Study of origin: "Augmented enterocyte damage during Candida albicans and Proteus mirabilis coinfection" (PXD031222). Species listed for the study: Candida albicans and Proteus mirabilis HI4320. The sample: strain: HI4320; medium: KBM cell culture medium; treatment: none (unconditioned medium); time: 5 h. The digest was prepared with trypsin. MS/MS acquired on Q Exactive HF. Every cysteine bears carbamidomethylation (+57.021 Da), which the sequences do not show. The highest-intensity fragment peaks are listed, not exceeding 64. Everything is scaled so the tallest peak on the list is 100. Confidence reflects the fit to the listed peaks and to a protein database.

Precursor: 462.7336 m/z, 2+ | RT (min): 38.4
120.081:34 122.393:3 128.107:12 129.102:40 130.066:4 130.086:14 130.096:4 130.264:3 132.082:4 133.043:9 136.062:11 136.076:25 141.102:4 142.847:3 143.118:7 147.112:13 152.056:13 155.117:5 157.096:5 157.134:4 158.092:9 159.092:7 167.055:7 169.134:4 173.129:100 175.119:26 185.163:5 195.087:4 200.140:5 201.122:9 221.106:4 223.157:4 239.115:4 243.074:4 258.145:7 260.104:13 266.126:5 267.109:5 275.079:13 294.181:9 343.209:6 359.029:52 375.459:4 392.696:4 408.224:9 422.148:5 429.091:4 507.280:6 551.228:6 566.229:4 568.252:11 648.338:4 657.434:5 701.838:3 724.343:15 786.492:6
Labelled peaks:
ion	m/z
y1	147.112
y2	294.181
y3	408.224
y4	568.252
y6	724.343
b2	201.122
b3	258.145
y1-H2O	129.102
y1-NH3	130.086
y4-NH3	551.228
a2	173.129
int(CNF)	422.148
F immonium	120.081
C(cam) immonium	133.043
Rank 1: SIGVCNFK 99%
Modifications: only the fixed ones | Chemical formula: C40H65N11O12S | Precursor error: -0.9 ppm | Explained intensity: 47% | From protein: 2,5-diketo-D-gluconic acid reductase A (dkgA, B4F2Z2) | Protein positions: 134-141 | Precursor neutral mass: 923.453 Da | Order not shown by the fragments: S1-I2